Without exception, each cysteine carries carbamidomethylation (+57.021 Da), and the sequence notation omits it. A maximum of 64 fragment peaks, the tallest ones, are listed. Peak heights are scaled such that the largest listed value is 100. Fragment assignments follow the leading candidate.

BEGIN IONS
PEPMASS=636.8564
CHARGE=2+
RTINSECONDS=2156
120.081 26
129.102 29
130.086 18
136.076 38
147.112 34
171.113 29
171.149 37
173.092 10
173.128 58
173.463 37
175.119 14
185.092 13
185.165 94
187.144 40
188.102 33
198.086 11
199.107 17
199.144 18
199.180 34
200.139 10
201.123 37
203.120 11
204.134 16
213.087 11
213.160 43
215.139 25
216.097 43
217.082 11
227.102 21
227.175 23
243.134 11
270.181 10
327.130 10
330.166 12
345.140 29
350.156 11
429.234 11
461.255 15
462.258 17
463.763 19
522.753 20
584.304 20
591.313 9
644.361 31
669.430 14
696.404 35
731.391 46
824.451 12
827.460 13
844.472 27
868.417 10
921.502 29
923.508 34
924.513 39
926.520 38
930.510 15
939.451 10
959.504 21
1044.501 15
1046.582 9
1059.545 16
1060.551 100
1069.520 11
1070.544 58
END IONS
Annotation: 147.112 -> y(1); 644.361 -> y(6); 731.391 -> y(7); 844.472 -> y(8); 959.504 -> y(9); 1060.551 -> y(10); 213.160 -> b(2); 429.234 -> b(4); 129.102 -> y(1)-H2O; 130.086 -> y(1)-NH3; 185.165 -> a(2); 330.166 -> int TDI
Peptide matches:
- IVTDISPETGLK, 0.99
Elemental formula: C56H97N13O20
Matched intensity: 29%
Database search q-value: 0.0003
Stretches of unproven order: I1-V2, P7-L11

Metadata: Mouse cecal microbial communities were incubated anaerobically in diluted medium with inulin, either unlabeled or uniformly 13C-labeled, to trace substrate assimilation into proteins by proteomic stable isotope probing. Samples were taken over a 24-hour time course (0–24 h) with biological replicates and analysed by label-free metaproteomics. Protease used: trypsin. Acquisition details: instrument Orbitrap Fusion, fragmentation HCD.